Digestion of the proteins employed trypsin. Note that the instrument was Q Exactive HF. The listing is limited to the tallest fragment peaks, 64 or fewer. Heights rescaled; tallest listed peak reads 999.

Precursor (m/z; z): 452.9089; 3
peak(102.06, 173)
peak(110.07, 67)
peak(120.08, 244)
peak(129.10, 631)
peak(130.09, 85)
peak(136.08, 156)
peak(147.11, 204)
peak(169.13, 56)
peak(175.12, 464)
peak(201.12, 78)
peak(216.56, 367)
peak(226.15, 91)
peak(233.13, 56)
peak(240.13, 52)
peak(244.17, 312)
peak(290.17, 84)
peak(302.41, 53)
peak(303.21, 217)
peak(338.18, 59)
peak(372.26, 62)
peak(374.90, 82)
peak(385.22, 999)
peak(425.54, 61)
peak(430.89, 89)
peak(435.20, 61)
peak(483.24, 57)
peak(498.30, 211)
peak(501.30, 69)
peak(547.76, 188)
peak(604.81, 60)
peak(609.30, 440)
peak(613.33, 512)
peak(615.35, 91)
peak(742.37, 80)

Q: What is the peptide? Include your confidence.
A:
  RIDIDENEKPK, 0.99

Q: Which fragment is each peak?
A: 102.06 E immonium; 129.10 y1-H2O; 130.09 y1-NH3; 147.11 y1; 226.15 y2-H2O; 244.17 y2; 372.26 y3; 385.22 b3; 498.30 b4; 501.30 y4; 613.33 b5; 615.35 y5; 742.37 b6

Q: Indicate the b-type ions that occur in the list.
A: b3, b4, b5 and b6.

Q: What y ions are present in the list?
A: y1, y2, y3, y4 and y5.